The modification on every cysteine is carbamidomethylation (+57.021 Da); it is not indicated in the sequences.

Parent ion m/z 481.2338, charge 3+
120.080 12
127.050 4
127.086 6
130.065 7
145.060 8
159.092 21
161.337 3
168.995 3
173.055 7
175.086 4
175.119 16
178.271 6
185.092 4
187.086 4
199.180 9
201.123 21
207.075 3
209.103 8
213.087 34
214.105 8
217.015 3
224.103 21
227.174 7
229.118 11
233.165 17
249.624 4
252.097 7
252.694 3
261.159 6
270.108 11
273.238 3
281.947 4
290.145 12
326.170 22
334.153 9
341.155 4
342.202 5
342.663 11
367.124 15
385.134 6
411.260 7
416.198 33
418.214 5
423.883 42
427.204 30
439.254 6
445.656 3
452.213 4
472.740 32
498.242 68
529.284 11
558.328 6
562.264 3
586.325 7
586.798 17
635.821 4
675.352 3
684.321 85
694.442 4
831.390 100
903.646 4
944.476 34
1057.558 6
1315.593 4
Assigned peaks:
y1 175.119
y2 290.145
y3 427.204
y3++ 214.105
y4 498.242
y4++ 249.624
y5 684.321
y5++ 342.663
y6 831.390
y6++ 416.198
y7 944.476
y7++ 472.740
y8 1057.558
y8++ 529.284
y9++ 586.798
y10+++ 423.883
b2 173.055
b3 270.108
b4 385.134
y5-NH3++ 334.153
b3-H2O 252.097
b4-H2O 367.124
a2 145.060
int. PD-CO 185.092
int. II-CO 199.180
int. DI-CO 201.123
int. AH 209.103
int. PD 213.087
int. II 227.174
int. DI 229.118
int. IF-CO 233.165
int. IF 261.159
int. PDI 326.170
int. DII 342.202
int. PDII 439.254
int. PDIIF 586.325
Imm-F 120.080
Imm-W 159.092
Match: DGPDIIFWAHDR (0.99)
Molecular formula: C66H92N18O19
Theoretical neutral mass: 1440.6786 Da
Precursor mass error: +0.7 ppm
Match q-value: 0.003
From protein: Maltose/maltodextrin-binding periplasmic protein (malE, P0AEX9)
Residues: 81-92
Order not shown by the fragments: D1-G2

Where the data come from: Taxon: Homo sapiens. The sample: material: recombinant DNMT3A1 (1-427) in complex with H3Kc36me2 nucleosomes; treatment: EDC/sulfo-NHS cross-linking; extract: gel bands above DNMT3A1 1-427, tryptic digest. Cleaved with trypsin. The spectra were recorded on Orbitrap Fusion Lumos.